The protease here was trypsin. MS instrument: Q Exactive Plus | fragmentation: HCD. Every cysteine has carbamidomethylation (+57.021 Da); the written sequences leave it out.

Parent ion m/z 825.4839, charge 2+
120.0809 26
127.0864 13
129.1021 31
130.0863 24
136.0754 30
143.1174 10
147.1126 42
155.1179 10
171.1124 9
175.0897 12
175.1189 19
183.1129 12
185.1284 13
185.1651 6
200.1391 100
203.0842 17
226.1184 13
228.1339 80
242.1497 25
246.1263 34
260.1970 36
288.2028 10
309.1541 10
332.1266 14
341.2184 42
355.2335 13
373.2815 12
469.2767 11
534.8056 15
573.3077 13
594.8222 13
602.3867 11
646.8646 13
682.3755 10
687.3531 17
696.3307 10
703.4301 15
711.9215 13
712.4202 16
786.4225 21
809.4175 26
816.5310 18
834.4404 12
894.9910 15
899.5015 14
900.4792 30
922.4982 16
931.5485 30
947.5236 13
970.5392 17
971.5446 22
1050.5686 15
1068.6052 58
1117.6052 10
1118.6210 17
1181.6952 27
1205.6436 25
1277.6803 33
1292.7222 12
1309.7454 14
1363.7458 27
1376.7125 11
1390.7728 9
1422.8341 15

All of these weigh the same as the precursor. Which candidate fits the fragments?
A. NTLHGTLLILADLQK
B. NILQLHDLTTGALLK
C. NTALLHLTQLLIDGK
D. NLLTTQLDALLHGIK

B, which is NILQLHDLTTGALLK. Ion types: b and y; matched: 1 for A, 19 for B, 1 for C and 9 for D.

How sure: 99%
Peak labels: a2 200.1391; b2 228.1339; y10 1068.6052; y1 147.1126; b3 341.2184; y2 260.1970; b12 1277.6803; y1-H2O 129.1021; y9 931.5485; y11 1181.6952; int LQ 242.1497; y1-NH3 130.0863; y13^2+i 712.4202; y10^2 534.8056; y13 1422.8341; y7 703.4301; y12 1309.7454; b8 947.5236; int ILQ 355.2335; y12-NH3^2 646.8646; y13^2 711.9215; b11-H2O^2 594.8222; int AL 185.1284; b7 834.4404; y3 373.2815; y12-NH3 1292.7222; y6 602.3867; b4 469.2767; b13 1390.7728